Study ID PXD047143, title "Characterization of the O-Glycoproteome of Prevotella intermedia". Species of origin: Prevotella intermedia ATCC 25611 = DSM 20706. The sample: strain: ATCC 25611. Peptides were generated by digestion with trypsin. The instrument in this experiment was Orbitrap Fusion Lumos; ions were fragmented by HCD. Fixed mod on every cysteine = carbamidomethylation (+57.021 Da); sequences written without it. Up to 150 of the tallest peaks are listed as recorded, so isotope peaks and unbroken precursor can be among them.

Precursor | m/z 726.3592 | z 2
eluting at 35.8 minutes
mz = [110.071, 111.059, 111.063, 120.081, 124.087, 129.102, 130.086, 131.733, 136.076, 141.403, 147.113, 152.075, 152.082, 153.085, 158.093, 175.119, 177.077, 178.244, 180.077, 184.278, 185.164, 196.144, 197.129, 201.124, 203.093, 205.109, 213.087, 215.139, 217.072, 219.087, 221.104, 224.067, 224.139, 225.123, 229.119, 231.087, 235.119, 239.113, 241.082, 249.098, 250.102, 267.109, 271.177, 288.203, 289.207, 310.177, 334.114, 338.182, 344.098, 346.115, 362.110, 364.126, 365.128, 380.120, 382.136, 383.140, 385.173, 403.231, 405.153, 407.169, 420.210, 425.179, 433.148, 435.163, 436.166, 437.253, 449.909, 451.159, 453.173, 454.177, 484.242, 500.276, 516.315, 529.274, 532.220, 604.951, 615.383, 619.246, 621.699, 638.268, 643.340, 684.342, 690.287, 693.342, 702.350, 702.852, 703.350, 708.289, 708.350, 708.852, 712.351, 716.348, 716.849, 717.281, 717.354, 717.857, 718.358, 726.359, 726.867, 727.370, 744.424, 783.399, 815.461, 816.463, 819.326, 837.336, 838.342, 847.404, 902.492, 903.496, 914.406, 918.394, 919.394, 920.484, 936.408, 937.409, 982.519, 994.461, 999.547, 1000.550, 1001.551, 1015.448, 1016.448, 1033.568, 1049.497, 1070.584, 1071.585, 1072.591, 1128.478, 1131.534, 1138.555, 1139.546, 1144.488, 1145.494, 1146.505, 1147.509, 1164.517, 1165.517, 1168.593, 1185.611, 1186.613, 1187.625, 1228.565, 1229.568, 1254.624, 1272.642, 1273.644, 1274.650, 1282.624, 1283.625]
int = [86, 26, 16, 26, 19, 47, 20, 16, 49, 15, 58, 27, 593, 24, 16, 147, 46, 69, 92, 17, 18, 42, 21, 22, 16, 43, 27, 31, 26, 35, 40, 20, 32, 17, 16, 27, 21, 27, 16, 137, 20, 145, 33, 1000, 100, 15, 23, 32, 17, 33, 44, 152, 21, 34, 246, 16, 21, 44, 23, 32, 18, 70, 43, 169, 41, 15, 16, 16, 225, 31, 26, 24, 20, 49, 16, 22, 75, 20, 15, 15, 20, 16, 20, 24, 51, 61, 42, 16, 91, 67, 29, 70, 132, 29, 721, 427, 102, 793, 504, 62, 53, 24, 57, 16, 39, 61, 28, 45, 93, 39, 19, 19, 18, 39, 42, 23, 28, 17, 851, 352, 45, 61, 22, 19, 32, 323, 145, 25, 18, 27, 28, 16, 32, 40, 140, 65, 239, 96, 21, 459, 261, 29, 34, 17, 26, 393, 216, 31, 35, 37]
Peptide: (ac)-HSDAPSAEVIDLR (favoured)
Labelled peaks: y1 +R at 175.119 | y2 +L at 288.203 | y3 +D at 403.231 | y4 +I at 516.315 | y5 +V at 615.383 | y6 +E at 744.424 | y7 +A at 815.461 | y8 +S at 902.492 | y9 +P at 999.547 | y9^2+ at 500.276 | y10 +A at 1070.584 | y11 +D at 1185.611 | y12 +S at 1272.642 | b1 +(ac)-H at 180.077 | b2 +S at 267.109 | b3 +D at 382.136 | b4 +A at 453.173 | b7 +PSA at 708.289 | b8 +E at 837.336 | b9 +V at 936.408 | b10 +I at 1049.497 | b11 +D at 1164.517 | y1-NH3 at 158.093 | y2-NH3 at 271.177 | y9-NH3 at 982.519 | y11-NH3 at 1168.593 | y12-H2O at 1254.624 | b2-H2O at 249.098 | b3-H2O at 364.126 | b4-H2O at 435.163 | b5-H2O at 532.220 | b6-H2O at 619.246 | b7-H2O at 690.287 | b8-H2O at 819.326 | b9-H2O at 918.394 | b11-H2O at 1146.505 | a1 at 152.082 | a2 at 239.113 | a4 at 425.179 | precursor-H2O^2+ at 717.354 | precursor^2+ at 726.359 | int(EV-CO) at 201.124 | int(EV) at 229.119 | int(PSAE) at 385.173 | int(PSAEV) at 484.242 | immonium H at 110.071 | a1 isotope at 153.085 | b2-H2O isotope at 250.102 | y2 isotope at 289.207 | b3-H2O isotope at 365.128 | b3 isotope at 383.140 | b4-H2O isotope at 436.166 | b4 isotope at 454.177 | precursor-H2O^2+ isotope at 717.857 | precursor-H2O^2+ 2nd isotope at 718.358 | precursor^2+ isotope at 726.867 | precursor^2+ 2nd isotope at 727.370 | y7 isotope at 816.463 | b8 isotope at 838.342 | y8 isotope at 903.496 | b9-H2O isotope at 919.394 | b9 isotope at 937.409 | y9 isotope at 1000.550 | y9 2nd isotope at 1001.551 | y10 isotope at 1071.585 | y10 2nd isotope at 1072.591 | b11-H2O isotope at 1147.509 | b11 isotope at 1165.517 | y11 isotope at 1186.613 | y11 2nd isotope at 1187.625 | y12 isotope at 1273.644 | y12 2nd isotope at 1274.650